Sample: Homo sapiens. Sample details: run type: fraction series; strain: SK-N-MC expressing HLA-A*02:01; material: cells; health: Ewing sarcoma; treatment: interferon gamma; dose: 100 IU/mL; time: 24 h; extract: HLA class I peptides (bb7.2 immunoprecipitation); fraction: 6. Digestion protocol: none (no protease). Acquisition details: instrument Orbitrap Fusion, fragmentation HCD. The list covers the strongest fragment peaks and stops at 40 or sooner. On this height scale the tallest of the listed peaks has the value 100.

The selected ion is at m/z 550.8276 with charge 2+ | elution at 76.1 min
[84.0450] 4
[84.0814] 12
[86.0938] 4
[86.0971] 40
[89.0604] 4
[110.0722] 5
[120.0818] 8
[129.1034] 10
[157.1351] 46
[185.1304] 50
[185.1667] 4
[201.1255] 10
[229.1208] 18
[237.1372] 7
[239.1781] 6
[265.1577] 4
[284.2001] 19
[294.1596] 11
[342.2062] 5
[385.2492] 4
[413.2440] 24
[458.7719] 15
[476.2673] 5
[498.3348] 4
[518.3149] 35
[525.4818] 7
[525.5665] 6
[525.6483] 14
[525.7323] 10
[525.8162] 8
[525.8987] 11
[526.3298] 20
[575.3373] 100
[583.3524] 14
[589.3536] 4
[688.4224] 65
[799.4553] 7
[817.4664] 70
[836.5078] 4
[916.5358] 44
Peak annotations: 84.0450 imm E-H2O | 86.0971 imm L/I | 120.0818 imm F | 157.1351 a2 | 185.1304 b2 | 201.1255 int. VE-CO | 229.1208 int. VE | 265.1577 y2 | 284.2001 b3 | 342.2062 int. LVE | 385.2492 a4 | 413.2440 b4 | 458.7719 y8++ | 498.3348 a5 | 518.3149 y4 | 526.3298 b5 | 575.3373 y5 | 583.3524 b6 | 688.4224 y6 | 799.4553 y7-H2O | 817.4664 y7 | 836.5078 b8 | 916.5358 y8
Interpretation: ALVEIGPRFV (prob. 99%)
PTMs: none | Mass error: +1.5 ppm | Protein's organism: Homo sapiens | Precursor neutral mass: 1099.641 Da